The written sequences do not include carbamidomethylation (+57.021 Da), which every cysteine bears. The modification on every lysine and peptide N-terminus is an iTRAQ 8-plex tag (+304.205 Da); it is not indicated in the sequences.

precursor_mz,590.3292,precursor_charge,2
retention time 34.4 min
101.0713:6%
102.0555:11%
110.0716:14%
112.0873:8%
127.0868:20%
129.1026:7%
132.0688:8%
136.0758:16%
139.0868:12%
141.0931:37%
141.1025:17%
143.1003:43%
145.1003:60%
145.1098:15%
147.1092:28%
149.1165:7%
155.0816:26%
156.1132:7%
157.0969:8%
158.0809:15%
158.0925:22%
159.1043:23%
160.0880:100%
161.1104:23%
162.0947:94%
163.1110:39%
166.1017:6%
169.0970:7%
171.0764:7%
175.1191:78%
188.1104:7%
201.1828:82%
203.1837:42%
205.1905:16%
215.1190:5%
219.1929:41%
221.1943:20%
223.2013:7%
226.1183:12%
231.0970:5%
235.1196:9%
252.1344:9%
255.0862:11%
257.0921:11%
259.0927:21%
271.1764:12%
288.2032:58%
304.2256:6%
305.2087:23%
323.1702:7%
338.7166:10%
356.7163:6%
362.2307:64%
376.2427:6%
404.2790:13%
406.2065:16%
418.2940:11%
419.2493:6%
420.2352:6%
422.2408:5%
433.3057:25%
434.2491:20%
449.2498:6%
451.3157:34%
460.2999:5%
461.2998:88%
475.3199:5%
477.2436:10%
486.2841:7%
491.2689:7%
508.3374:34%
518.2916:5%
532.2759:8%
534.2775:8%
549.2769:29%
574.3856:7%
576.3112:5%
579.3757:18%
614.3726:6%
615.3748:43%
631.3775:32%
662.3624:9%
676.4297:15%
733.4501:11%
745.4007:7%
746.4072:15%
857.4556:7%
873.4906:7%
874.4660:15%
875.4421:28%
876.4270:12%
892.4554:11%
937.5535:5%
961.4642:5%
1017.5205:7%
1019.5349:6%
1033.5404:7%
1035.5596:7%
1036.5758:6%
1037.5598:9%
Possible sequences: {"EDLTEIR": 0.95}
Molecular formula: C43[13C]7H86N13[15N]O18
Theoretical neutral mass: 1178.6450 Da
Error: -1.0 ppm
Explained intensity: 17%
Backbone bonds with an ion: 5 of 6
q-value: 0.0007
Order not fixed by the main ion series: T4-E5
Fragment ions:
102.0555  imm(E)
112.0873  imm(R-NH3)
158.0925  y1-NH3
175.1191  y1
271.1764  y2-NH3
288.2032  y2
434.2491  b1
518.2916  y4
549.2769  b2
631.3775  y5
662.3624  b3
745.4007  b4-H2O
746.4072  y6
892.4554  b5

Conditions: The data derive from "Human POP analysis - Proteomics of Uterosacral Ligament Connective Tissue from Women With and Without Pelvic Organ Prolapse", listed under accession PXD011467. The sample material stems from Homo sapiens. Sample conditions: material: uterosacral ligament connective tissue. The protein sample was treated with trypsin for digestion. Acquisition instrument: Q Exactive.